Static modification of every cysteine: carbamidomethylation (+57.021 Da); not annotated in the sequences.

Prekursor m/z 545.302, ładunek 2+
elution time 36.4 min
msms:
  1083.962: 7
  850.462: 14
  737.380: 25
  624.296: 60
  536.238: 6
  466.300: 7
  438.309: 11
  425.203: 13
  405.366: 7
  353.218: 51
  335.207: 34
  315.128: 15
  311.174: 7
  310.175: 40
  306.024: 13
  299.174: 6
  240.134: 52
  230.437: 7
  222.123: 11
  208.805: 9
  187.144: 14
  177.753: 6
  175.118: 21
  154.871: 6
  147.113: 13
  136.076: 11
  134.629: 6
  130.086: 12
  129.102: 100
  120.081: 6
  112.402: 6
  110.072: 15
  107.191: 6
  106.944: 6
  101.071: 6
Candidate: (-17.03)-QKLIAQDYK
Match probability: 0.99
Modifications: cyclisation to pyroglutamate on the N-terminus
Formula: C50H80N12O15
Theoretical neutral mass: 1088.5866 Da
Explained intensity: 76%
From protein: Golgi apparatus protein 1 (GLG1, Q92896)
Residues: 359-367
Organism: Homo sapiens
Precursor neutral mass: 1088.589 Da
Order taken from the database: Q1-K2, A5-Q6
Identified fragments: 147.113 [y1] | 310.175 [y2] | 425.203 [y3] | 624.296 [y5] | 737.380 [y6] | 850.462 [y7] | 240.134 [b2] | 353.218 [b3] | 466.300 [b4] | 129.102 [y1-H2O] | 130.086 [y1-NH3] | 536.238 [y4-NH3] | 222.123 [b2-H2O] | 335.207 [b3-H2O] | 438.309 [a4] | 315.128 [int AQD] | 101.071 [imm. Q] | 136.076 [imm. Y]

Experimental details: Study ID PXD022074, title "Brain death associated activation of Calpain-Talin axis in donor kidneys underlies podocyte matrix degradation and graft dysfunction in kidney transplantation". The analysed material came from Homo sapiens. Recorded for this sample: run type: fraction series; material: kidney cortex biopsy, pooled; fraction: gel slice 06. Proteolysis was carried out with trypsin. MS instrument: Q Exactive HF.